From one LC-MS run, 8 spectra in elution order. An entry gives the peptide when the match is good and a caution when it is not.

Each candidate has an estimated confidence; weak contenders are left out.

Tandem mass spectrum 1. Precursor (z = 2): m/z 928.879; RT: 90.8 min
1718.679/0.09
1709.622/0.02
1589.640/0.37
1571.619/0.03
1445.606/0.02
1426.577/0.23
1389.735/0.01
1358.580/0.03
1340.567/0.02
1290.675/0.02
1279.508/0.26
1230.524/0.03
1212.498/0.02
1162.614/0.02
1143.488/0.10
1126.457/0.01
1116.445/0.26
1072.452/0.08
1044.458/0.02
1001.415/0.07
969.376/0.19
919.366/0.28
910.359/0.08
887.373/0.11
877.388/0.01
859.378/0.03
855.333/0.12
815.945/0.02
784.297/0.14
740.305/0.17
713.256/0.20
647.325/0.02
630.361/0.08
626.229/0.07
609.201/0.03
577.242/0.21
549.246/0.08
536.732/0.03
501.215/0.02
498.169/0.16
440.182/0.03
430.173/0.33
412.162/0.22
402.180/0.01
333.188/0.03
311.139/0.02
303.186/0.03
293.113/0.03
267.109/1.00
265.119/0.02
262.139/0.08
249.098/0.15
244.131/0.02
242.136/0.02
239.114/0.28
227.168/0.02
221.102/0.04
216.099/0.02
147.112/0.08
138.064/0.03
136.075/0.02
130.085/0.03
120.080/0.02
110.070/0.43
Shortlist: {"HEYFYFNAASQSC[+45.9877]DK selected as M+1": 0.99}
Labelled peaks: 110.070 -> H immonium | 120.080 -> F immonium | 130.085 -> y1-NH3 | 136.075 -> Y immonium | 147.112 -> y1 | 216.099 -> internal-SQ | 239.114 -> a2 | 244.131 -> y2-H2O | 249.098 -> b2-H2O | 262.139 -> y2 | 265.119 -> internal-EY-CO | 267.109 -> b2 | 293.113 -> internal-EY | 311.139 -> internal-YF | 402.180 -> a3 | 412.162 -> b3-H2O | 430.173 -> b3 | 440.182 -> internal-EYF | 498.169 -> y4 | 501.215 -> b7++ | 536.732 -> b8++ | 549.246 -> a4 | 577.242 -> b4 | 609.201 -> y5-NH3 | 626.229 -> y5 | 713.256 -> y6 | 740.305 -> b5 | 784.297 -> y7 | 855.333 -> y8 | 859.378 -> a6 | 887.373 -> b6 | 919.366 -> parent-H2O++ | 969.376 -> y9 | 1001.415 -> b7 | 1044.458 -> a8 | 1072.452 -> b8 | 1116.445 -> y10 | 1126.457 -> b9-NH3 | 1143.488 -> b9 | 1230.524 -> b10 | 1279.508 -> y11 | 1340.567 -> b11-H2O | 1358.580 -> b11 | 1426.577 -> y12 | 1445.606 -> b12 | 1571.619 -> y13-H2O | 1589.640 -> y13 | 1709.622 -> b14 | 1718.679 -> y14

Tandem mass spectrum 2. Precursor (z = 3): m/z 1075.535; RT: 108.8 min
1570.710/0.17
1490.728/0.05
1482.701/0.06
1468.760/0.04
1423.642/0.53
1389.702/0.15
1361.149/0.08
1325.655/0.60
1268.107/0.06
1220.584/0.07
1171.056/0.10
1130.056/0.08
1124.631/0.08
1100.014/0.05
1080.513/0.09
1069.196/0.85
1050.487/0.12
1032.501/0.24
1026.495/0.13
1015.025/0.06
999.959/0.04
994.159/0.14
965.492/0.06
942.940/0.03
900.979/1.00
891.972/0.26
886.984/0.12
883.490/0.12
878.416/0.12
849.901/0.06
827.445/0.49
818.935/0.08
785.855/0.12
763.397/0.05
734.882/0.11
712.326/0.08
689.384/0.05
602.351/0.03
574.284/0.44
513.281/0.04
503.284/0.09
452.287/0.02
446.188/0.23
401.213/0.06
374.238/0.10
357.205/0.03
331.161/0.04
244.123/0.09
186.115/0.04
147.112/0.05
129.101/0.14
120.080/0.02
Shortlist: {"KDSDKPIVAAVTNEGKFPMDDEFSVENLK selected as M+1": 0.99}
Labelled peaks: 120.080 -> F immonium | 129.101 -> y1-H2O | 147.112 -> y1 | 331.161 -> b3 | 374.238 -> y3 | 446.188 -> b4 | 452.287 -> internal-PIVAA | 503.284 -> y4 | 513.281 -> b10++ | 574.284 -> b5 | 602.351 -> y5 | 689.384 -> y6 | 712.326 -> y12++ | 734.882 -> b14++ | 763.397 -> b15++ | 785.855 -> y13++ | 818.935 -> b16-NH3++ | 827.445 -> b16++ | 849.901 -> y14++ | 878.416 -> y15++ | 883.490 -> b8 | 891.972 -> b17-H2O++ | 900.979 -> b17++ | 942.940 -> y16++ | 965.492 -> y8 | 994.159 -> y27+++ | 999.959 -> y17++ | 1015.025 -> b19++ | 1032.501 -> y28+++ | 1050.487 -> y18++ | 1069.196 -> parent-H2O+++ | 1080.513 -> y9 | 1100.014 -> y19++ | 1124.631 -> b11 | 1130.056 -> b21++ | 1171.056 -> y21++ | 1220.584 -> y22++ | 1268.107 -> b23++ | 1325.655 -> y24++ | 1361.149 -> b25++ | 1389.702 -> y25++ | 1423.642 -> y12 | 1468.760 -> b14 | 1482.701 -> b27++ | 1490.728 -> y27++ | 1570.710 -> y13

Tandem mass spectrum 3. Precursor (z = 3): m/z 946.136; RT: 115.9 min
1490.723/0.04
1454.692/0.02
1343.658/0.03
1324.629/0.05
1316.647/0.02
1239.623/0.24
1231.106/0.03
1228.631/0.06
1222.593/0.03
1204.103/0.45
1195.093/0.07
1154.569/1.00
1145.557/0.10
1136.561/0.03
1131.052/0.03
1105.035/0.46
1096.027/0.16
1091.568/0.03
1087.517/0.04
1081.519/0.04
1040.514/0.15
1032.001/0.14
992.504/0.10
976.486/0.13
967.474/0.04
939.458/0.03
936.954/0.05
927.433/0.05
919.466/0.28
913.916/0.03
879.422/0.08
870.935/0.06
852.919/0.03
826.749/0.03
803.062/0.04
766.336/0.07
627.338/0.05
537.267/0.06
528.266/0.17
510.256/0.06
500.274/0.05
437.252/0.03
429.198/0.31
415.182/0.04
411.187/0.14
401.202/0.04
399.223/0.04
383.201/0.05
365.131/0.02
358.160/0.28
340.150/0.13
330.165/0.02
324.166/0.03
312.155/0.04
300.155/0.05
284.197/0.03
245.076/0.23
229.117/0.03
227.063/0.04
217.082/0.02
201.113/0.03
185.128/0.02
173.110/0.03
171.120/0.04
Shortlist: {"EDLAVVEQNPHLFDHVIINDNFEK selected as M+1": 0.99}
Labelled peaks: 185.128 -> internal-LA | 217.082 -> a2 | 227.063 -> b2-H2O | 229.117 -> internal-DL | 245.076 -> b2 | 284.197 -> internal-LAV | 300.155 -> internal-DLA | 330.165 -> a3 | 340.150 -> b3-H2O | 358.160 -> b3 | 399.223 -> internal-DLAV | 401.202 -> a4 | 411.187 -> b4-H2O | 429.198 -> b4 | 500.274 -> a5 | 510.256 -> b5-H2O | 528.266 -> b5 | 537.267 -> y4 | 627.338 -> b6 | 766.336 -> y6 | 826.749 -> y21+++ | 870.935 -> y14++ | 879.422 -> y7 | 919.466 -> y15++ | 967.474 -> y16-H2O++ | 976.486 -> y16++ | 992.504 -> y8 | 1032.001 -> y17-NH3++ | 1040.514 -> y17++ | 1091.568 -> y9 | 1096.027 -> y18-H2O++ | 1105.035 -> y18++ | 1145.557 -> y19-H2O++ | 1154.569 -> y19++ | 1195.093 -> y20-H2O++ | 1204.103 -> y20++ | 1228.631 -> y10 | 1231.106 -> y21-NH3++ | 1239.623 -> y21++ | 1343.658 -> y11 | 1490.723 -> y12

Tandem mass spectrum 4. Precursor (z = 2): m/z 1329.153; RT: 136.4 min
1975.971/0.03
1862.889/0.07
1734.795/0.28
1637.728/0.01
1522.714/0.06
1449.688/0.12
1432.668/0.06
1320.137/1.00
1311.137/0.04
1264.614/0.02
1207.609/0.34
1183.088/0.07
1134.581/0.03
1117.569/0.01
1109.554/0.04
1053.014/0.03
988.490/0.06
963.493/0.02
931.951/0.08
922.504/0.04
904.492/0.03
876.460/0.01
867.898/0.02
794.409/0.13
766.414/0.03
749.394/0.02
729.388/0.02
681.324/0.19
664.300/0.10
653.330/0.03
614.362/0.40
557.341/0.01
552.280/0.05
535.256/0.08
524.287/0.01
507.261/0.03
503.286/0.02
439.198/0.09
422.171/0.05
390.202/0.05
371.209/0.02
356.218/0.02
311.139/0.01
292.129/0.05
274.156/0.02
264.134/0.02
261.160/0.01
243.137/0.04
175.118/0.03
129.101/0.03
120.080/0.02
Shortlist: {"QYFLEIKPDAEDPFSFDGPSVVR selected as M+1": 0.99}
Labelled peaks: 120.080 -> F immonium | 175.118 -> y1 | 261.160 -> internal-FL | 264.134 -> a2 | 292.129 -> b2 | 311.139 -> internal-YF | 356.218 -> internal-LEI | 390.202 -> internal-FLE | 422.171 -> b3-NH3 | 439.198 -> b3 | 503.286 -> internal-FLEI | 524.287 -> a4 | 535.256 -> b4-NH3 | 552.280 -> b4 | 557.341 -> y5 | 614.362 -> y6 | 653.330 -> a5 | 664.300 -> b5-NH3 | 681.324 -> b5 | 729.388 -> y7 | 766.414 -> a6 | 794.409 -> b6 | 867.898 -> y16++ | 876.460 -> y8 | 904.492 -> b7-H2O | 922.504 -> b7 | 931.951 -> y17++ | 963.493 -> y9 | 988.490 -> y18++ | 1053.014 -> y19++ | 1109.554 -> y20++ | 1134.581 -> b9 | 1183.088 -> y21++ | 1207.609 -> y11 | 1264.614 -> y22++ | 1320.137 -> parent-NH3++ | 1432.668 -> b12-NH3 | 1449.688 -> b12 | 1522.714 -> y14 | 1734.795 -> y16 | 1862.889 -> y17 | 1975.971 -> y18

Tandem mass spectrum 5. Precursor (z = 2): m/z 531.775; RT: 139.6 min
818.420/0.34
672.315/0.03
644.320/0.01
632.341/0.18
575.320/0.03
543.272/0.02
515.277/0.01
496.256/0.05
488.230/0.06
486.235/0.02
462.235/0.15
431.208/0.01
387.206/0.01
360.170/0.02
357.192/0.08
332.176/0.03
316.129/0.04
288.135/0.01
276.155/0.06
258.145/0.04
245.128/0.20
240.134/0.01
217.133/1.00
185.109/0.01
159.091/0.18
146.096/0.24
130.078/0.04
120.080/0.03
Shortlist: {"[+26.0157]-AFWGIWEK": 0.80}
Labelled peaks: 120.080 -> F immonium | 159.091 -> W immonium | 217.133 -> a2 | 245.128 -> b2 | 258.145 -> y2-H2O | 276.155 -> y2 | 288.135 -> internal-WE-CO | 316.129 -> internal-WE | 357.192 -> internal-WGI | 431.208 -> b3 | 462.235 -> y3 | 486.235 -> internal-GIWE | 488.230 -> b4 | 543.272 -> internal-WGIW | 575.320 -> y4 | 632.341 -> y5 | 818.420 -> y6

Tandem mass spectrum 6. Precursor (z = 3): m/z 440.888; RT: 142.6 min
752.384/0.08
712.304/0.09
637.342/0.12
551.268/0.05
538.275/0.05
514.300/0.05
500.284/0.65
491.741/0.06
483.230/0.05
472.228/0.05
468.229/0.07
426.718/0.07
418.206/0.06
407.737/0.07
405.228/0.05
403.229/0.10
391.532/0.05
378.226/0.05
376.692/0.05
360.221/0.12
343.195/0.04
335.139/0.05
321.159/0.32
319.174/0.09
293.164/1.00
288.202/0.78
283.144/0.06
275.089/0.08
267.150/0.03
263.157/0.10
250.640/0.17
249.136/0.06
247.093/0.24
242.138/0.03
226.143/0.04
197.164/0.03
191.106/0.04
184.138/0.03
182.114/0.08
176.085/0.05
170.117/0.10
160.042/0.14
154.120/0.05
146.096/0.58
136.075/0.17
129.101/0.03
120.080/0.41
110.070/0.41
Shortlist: no confident match

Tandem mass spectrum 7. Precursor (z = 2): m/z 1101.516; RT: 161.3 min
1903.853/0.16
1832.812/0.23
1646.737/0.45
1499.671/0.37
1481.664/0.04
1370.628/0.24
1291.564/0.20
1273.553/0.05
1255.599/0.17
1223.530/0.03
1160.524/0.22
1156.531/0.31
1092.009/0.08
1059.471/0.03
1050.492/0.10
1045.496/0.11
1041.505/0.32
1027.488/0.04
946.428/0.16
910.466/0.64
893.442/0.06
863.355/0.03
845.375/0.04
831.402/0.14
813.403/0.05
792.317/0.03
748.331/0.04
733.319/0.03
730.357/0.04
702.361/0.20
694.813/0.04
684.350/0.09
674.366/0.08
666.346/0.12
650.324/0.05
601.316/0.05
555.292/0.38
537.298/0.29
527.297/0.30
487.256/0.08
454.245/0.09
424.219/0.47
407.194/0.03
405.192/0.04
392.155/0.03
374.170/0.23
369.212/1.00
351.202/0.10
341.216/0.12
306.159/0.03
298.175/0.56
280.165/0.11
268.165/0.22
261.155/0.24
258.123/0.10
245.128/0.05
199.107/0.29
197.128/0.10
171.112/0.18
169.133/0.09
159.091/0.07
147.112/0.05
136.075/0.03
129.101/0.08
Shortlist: {"TPVAWFEDVDMPFQ[+0.9840]IYNK selected as M+1": 0.90}
Labelled peaks: 129.101 -> y1-H2O | 136.075 -> Y immonium | 147.112 -> y1 | 159.091 -> W immonium | 169.133 -> internal-PV-CO | 171.112 -> a2 | 197.128 -> internal-PV | 199.107 -> b2 | 245.128 -> internal-PF | 258.123 -> internal-AW | 261.155 -> y2 | 268.165 -> internal-PVA | 280.165 -> b3-H2O | 298.175 -> b3 | 341.216 -> a4 | 351.202 -> b4-H2O | 369.212 -> b4 | 374.170 -> internal-PFQ[+0.9840] | 405.192 -> internal-AWF | 407.194 -> y3-NH3 | 424.219 -> y3 | 454.245 -> internal-PVAW | 487.256 -> internal-PFQ[+0.9840]I | 527.297 -> a5 | 537.298 -> y4 | 555.292 -> b5 | 601.316 -> internal-PVAWF | 666.346 -> y5 | 674.366 -> a6 | 684.350 -> b6-H2O | 702.361 -> b6 | 730.357 -> internal-PVAWFE | 831.402 -> b7 | 893.442 -> y7-NH3 | 910.466 -> y7 | 946.428 -> b8 | 1027.488 -> b9-H2O | 1041.505 -> y8 | 1045.496 -> b9 | 1050.492 -> y17++ | 1092.009 -> parent-H2O++ | 1156.531 -> y9 | 1160.524 -> b10 | 1255.599 -> y10 | 1273.553 -> b11-H2O | 1291.564 -> b11 | 1370.628 -> y11 | 1481.664 -> y12-H2O | 1499.671 -> y12 | 1646.737 -> y13 | 1832.812 -> y14 | 1903.853 -> y15

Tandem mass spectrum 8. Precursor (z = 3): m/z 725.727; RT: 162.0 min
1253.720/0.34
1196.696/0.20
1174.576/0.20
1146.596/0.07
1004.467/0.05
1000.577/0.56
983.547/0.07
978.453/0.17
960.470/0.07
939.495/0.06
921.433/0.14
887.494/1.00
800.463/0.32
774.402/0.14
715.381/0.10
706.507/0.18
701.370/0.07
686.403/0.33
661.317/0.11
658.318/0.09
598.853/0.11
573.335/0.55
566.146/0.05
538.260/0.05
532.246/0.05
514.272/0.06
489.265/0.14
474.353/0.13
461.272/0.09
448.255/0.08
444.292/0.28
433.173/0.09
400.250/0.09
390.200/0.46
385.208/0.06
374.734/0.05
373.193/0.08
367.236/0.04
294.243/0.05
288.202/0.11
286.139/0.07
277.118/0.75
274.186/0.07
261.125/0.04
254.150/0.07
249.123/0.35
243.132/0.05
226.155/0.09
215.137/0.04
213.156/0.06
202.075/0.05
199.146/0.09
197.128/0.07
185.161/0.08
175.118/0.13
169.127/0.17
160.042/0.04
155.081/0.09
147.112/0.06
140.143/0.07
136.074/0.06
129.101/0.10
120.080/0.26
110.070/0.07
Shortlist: {"FELVGDIM[+15.9949]GPVLSNIEGLVR selected as M+1": 0.90}
Labelled peaks: 120.080 -> F immonium | 155.081 -> internal-GP | 175.118 -> y1 | 197.128 -> internal-PV | 215.137 -> internal-EL-CO | 243.132 -> internal-EL | 249.123 -> a2 | 254.150 -> internal-GPV | 261.125 -> internal-IM[+15.9949] | 274.186 -> y2 | 277.118 -> b2 | 286.139 -> internal-GDI | 367.236 -> internal-GPVL | 385.208 -> internal-LVGD | 390.200 -> b3 | 433.173 -> internal-GDIM[+15.9949] | 444.292 -> y4 | 461.272 -> a4 | 489.265 -> b4 | 573.335 -> y5 | 598.853 -> y11++ | 661.317 -> b6 | 774.402 -> b7 | 800.463 -> y7 | 887.494 -> y8 | 921.433 -> b8 | 978.453 -> b9 | 983.547 -> y9-NH3 | 1000.577 -> y9 | 1174.576 -> b11 | 1196.696 -> y11 | 1253.720 -> y12

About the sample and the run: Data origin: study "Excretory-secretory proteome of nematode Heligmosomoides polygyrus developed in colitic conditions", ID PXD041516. The origin of the sample is Heligmosomoides polygyrus bakeri. Protein cleavage by trypsin. The instrument was LTQ Orbitrap Elite.